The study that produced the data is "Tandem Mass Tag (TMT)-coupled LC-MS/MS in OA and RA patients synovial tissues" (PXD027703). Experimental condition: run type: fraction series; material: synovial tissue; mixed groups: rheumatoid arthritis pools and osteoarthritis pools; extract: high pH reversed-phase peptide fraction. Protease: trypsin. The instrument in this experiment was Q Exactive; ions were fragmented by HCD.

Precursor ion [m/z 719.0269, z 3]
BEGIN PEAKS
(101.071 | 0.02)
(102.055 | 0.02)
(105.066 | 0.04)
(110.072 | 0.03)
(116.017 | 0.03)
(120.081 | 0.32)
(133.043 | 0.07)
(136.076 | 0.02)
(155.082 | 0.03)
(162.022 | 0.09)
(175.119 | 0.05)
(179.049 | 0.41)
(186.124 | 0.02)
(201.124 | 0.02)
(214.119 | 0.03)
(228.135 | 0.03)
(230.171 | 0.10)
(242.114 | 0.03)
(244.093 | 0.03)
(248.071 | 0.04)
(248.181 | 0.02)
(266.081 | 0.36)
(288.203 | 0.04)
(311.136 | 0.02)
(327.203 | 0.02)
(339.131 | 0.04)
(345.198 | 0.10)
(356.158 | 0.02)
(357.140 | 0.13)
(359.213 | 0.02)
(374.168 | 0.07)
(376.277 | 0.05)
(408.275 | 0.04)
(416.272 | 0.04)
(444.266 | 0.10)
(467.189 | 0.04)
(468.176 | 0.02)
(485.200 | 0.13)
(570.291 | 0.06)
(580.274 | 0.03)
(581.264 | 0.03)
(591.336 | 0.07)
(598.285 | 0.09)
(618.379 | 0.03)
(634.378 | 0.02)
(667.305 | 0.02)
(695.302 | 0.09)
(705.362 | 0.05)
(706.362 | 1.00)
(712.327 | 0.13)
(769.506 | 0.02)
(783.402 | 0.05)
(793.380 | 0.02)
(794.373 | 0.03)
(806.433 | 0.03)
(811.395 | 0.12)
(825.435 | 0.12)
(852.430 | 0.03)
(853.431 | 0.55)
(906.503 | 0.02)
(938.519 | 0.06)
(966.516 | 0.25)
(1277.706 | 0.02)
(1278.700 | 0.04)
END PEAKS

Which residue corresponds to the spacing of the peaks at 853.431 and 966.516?
They sit 113.085 apart, and that matches leucine or isoleucine (L/I) (residue mass 113.084).

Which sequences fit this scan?
  [TMT6plex]-DVFDFIPGSDQLNVISC[Carbamidomethyl]	secure, 99%

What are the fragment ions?
m/z 706.362: b4+
m/z 853.431: b5+
m/z 179.049: y1+
m/z 266.081: y2+
m/z 120.081: immonium F
m/z 966.516: b6+
m/z 485.200: internal PGSDQ
m/z 357.140: internal PGSD
m/z 825.435: a5+
m/z 345.198: b1+
m/z 444.266: b2+
m/z 230.171: tag ion
m/z 598.285: internal PGSDQL
m/z 591.336: b3+
m/z 133.043: immonium C(cam)
m/z 938.519: a6+
m/z 705.362: y6+
m/z 416.272: a2+
m/z 248.071: y2-H2O+
m/z 155.082: internal PG
m/z 244.093: internal DQ
m/z 228.135: internal LN
m/z 242.114: internal PGS
m/z 214.119: internal NV
m/z 101.071: immonium Q
m/z 327.203: internal LNV
m/z 186.124: internal NV-CO
m/z 201.124: internal IS

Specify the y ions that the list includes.
y1, y2 and y6.

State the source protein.
Collagen alpha-1(VI) chain (COL6A1, P12109), residues 758 to 774.

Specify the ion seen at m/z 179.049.
Peak m/z 179.049 -> y1+: the last residue (C), charge 1+.